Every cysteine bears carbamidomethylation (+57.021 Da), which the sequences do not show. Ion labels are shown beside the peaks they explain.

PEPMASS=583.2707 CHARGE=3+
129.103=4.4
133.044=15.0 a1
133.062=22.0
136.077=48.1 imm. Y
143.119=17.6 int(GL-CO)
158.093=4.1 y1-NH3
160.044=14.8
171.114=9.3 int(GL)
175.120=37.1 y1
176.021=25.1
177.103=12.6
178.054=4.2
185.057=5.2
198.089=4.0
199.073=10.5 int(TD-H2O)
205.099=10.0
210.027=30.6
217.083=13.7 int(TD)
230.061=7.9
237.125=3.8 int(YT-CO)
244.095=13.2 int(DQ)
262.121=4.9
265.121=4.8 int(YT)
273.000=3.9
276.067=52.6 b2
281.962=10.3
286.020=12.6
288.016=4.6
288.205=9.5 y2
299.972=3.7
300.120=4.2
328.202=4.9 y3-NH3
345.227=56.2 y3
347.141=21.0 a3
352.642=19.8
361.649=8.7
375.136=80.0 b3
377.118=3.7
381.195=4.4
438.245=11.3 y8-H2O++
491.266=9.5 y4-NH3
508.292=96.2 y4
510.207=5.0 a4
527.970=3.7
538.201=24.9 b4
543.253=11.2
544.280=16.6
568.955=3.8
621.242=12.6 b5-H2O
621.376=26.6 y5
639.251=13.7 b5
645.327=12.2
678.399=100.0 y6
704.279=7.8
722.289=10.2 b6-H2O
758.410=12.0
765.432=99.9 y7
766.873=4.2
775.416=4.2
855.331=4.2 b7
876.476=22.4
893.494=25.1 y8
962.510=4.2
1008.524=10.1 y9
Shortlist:
  CDVYTTDQSGLYGIR	0.99
Molecular formula: C74H114N20O27S
Monoisotopic mass: 1746.7883 Da
Precursor error: +1.1 ppm
Intensity explained: 72%
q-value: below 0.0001
Stretches of unproven order: C1-D2

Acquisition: Protease for the digest: trypsin. Instrument: Q Exactive.